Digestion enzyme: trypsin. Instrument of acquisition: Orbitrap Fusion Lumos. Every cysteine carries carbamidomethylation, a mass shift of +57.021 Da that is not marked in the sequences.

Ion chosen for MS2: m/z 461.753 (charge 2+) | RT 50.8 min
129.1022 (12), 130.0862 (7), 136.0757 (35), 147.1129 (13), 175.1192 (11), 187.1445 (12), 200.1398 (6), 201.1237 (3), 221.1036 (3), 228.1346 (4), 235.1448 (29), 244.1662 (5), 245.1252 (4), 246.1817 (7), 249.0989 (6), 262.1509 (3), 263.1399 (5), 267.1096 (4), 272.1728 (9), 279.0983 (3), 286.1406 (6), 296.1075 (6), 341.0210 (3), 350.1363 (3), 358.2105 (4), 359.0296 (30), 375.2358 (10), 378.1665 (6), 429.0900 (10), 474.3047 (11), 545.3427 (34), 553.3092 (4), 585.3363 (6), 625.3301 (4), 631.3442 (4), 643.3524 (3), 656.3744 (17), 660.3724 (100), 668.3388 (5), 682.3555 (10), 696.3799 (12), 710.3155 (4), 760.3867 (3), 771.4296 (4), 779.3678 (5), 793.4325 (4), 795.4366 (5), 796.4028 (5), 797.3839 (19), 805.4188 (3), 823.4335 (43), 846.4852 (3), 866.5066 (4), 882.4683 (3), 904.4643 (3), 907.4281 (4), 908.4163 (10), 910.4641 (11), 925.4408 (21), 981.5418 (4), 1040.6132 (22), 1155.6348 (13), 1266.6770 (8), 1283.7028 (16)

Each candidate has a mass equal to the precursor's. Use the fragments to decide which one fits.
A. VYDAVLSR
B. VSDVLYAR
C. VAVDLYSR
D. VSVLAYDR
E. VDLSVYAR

Option A, VYDAVLSR. Matched b and y ion counts: 9 for A, 2 for B, 3 for C, 2 for D and 2 for E.

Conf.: near certain
Assigned peaks:
imm(Y) 136.08
y1 175.12
int. LS 201.12
a2 235.14
y2 262.15
b2 263.14
int. YD 279.10
int. DAV 286.14
int. YDA 350.14
y3-NH3 358.21
y3 375.24
b3 378.17
y4 474.30
y5 545.34
b6-H2O 643.35
y6 660.37
y7-H2O 805.42
y7 823.43
Looks chimeric with: VQDIRPADEIVK (3+), giving y1 147.11, b2 228.13, y2 246.18, y7 771.43, y9 1040.61, y10 1155.63, y11 1283.70